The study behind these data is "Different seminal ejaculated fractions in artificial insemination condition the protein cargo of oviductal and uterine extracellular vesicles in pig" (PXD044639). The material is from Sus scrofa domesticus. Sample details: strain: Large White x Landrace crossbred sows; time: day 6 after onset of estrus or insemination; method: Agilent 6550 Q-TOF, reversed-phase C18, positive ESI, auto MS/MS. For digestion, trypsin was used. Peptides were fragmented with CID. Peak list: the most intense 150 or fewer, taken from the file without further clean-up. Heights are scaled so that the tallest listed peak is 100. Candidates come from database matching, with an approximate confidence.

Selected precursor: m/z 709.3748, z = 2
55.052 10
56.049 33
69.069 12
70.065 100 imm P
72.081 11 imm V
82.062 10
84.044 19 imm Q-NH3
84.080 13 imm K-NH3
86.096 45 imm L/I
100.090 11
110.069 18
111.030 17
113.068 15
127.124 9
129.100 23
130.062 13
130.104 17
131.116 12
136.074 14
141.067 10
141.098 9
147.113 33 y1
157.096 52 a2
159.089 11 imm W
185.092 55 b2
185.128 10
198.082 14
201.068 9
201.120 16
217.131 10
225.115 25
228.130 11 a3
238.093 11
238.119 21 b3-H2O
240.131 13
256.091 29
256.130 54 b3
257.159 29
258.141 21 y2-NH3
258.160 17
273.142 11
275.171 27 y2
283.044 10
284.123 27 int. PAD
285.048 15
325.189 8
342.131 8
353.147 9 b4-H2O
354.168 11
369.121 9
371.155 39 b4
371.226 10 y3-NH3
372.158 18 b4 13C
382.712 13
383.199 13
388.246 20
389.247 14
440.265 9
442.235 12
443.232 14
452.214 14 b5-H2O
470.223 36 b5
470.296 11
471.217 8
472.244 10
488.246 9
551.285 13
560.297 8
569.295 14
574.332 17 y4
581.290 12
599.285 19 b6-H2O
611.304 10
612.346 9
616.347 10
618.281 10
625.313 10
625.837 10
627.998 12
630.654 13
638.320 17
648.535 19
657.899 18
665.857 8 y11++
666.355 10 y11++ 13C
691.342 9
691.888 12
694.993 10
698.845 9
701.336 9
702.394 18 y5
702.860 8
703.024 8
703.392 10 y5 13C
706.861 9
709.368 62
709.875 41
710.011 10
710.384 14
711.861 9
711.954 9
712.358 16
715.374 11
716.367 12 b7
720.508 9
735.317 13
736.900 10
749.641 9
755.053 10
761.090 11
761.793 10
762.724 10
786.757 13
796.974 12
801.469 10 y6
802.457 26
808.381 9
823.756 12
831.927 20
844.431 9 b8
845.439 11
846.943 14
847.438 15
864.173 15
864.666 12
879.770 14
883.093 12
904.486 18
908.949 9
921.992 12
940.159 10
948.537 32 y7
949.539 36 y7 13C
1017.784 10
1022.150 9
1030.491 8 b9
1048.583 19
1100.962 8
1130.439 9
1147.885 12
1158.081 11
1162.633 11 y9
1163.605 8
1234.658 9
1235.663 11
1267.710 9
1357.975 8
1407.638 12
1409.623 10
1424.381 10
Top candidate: SPADVFVQWLQK, 99%
Modified residues: none
Elemental formula: C67H100N16O18
Calculated mass: 1416.7402 Da
Mass error: -3.6 ppm
Bond coverage: 11 of 11
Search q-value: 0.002
Order not shown by the fragments: none